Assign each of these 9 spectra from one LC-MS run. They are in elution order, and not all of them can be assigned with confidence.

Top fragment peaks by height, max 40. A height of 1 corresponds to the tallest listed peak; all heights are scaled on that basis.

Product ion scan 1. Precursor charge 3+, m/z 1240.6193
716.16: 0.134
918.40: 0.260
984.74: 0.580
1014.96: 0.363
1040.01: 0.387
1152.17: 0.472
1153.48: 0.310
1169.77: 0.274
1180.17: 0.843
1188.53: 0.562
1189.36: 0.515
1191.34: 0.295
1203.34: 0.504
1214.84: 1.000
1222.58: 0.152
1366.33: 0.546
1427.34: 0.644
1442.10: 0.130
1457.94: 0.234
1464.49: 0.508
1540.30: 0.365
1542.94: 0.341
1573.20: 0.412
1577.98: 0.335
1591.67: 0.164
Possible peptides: no peptide assigned

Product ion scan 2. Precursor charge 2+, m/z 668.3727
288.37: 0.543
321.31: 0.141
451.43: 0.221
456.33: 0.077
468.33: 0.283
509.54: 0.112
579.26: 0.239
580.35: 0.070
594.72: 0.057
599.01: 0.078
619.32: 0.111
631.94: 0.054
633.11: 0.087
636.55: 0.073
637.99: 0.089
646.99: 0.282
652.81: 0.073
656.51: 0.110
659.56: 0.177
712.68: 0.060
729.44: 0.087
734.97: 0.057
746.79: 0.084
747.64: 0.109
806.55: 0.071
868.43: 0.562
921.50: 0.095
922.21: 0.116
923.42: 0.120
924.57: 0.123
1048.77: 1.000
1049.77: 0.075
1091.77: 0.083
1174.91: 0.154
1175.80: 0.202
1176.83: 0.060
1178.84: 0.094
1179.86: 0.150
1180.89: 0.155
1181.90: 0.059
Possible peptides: no confident match

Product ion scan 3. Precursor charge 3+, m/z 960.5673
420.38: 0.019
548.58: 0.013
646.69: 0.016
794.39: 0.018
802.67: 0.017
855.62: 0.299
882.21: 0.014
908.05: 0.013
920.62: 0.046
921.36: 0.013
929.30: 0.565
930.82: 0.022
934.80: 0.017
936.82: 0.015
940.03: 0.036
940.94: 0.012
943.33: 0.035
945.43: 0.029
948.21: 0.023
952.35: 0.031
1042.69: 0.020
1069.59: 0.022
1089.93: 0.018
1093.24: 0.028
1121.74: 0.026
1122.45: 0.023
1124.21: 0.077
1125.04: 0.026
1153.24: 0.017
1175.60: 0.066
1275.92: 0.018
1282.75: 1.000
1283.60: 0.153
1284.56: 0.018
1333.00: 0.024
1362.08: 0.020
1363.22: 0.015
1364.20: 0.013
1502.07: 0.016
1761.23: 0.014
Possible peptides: no peptide assigned

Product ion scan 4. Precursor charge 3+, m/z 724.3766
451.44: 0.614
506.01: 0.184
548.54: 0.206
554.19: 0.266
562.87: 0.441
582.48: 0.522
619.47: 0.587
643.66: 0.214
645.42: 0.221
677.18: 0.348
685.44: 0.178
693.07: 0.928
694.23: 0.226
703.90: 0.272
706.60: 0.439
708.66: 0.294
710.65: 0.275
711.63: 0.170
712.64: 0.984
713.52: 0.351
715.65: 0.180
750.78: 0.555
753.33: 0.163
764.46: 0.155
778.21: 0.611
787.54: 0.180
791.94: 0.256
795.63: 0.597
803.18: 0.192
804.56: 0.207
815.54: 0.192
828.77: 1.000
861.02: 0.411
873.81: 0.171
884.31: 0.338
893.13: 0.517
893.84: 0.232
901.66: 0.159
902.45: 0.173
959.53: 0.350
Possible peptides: no reliable match

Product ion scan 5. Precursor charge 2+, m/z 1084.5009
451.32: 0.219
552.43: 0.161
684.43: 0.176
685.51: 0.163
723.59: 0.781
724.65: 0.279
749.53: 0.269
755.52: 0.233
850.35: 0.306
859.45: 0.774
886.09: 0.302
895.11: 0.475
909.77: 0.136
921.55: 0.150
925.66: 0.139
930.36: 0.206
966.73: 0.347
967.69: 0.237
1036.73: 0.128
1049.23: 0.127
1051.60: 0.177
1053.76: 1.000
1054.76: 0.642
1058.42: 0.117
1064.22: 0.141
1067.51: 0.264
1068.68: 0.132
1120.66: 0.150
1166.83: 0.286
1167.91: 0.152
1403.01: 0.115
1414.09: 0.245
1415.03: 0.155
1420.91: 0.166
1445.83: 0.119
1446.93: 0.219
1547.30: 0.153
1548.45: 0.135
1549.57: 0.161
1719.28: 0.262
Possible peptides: unidentified

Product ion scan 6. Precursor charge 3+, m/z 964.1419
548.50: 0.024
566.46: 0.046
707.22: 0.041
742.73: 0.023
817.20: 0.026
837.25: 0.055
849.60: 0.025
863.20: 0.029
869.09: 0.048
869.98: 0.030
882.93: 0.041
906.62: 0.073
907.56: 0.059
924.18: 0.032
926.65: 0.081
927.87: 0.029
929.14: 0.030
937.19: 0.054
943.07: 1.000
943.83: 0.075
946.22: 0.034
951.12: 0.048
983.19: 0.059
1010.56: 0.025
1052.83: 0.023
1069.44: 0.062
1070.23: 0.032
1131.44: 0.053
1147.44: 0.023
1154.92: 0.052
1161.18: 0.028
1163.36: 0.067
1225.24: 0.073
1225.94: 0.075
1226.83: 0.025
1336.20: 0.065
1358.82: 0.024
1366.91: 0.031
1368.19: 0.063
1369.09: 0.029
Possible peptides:
#1 [TMTpro]-AAGLATMISTM[Oxidation]RPDIDNMDEYVR [35%]
#2 [TMTpro]-AAGLATM[Oxidation]ISTMRPDIDNMDEYVR [15%]
Interpreted peaks for the leading candidate: y7 926.65, b19 2+ 1163.36, b16 2+ 983.19, y4 566.46, y11 1366.91, y4-H2O 548.50

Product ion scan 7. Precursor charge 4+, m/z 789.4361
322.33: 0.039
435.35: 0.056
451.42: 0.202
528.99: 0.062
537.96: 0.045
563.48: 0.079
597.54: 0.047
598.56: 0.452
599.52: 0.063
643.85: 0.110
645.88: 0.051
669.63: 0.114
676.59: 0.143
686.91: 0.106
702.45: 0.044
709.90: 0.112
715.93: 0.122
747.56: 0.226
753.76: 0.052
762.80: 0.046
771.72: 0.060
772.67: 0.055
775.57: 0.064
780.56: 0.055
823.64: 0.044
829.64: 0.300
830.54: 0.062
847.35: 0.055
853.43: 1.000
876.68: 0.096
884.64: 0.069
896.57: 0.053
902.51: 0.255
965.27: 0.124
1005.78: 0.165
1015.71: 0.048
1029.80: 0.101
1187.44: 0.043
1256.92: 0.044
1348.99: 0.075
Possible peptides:
#1 [TMTpro]-EPLDTTLC[Carbamidomethyl]FDK[TMTpro]ESLDLAFK[TMTpro] [90%]
Modifications: a TMTpro tag on the N-terminus, carbamidomethylation on C8, a TMTpro tag on K11 and a TMTpro tag on K19 | Explained intensity: 28% | Order taken from the database: E1-K11, S13-D15
Interpreted peaks: y2 598.56, y9 2+ or b16 3+ 829.64, y1 451.42, b11 2+ 965.27, y3 669.63, b12 2+ 1029.80, y2 13C 599.52, b15 2+ 1187.44

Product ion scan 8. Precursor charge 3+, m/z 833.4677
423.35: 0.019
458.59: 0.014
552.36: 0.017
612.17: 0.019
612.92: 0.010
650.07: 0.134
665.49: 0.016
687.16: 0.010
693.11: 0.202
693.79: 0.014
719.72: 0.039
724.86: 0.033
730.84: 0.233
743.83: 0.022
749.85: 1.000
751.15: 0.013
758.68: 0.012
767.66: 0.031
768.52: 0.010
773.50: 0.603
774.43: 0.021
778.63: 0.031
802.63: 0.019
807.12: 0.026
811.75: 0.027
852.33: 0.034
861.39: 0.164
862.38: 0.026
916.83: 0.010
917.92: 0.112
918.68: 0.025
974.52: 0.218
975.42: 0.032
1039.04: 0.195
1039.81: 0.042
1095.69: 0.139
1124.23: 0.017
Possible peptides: no peptide assigned

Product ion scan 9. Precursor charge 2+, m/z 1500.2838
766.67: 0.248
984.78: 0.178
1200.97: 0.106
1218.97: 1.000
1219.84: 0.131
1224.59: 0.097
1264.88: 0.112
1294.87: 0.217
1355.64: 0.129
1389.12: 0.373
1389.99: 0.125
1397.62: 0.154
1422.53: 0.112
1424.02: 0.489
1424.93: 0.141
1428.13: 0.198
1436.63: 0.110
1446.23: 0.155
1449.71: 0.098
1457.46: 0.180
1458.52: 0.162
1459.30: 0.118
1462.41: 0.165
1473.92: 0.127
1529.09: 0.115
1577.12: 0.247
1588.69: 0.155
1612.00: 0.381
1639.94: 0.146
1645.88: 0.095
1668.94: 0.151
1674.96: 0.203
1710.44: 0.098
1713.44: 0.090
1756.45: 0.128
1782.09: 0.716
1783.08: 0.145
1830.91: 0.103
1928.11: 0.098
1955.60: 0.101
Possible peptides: no confident match

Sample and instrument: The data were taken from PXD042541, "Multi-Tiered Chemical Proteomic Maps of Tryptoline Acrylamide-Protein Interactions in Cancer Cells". The sample was taken from Homo sapiens. Sample conditions: strain: Ramos; material: cells. The protease here was trypsin. Fragmentation mode: CID. Expect fragment mass errors of up to 0.5 m/z.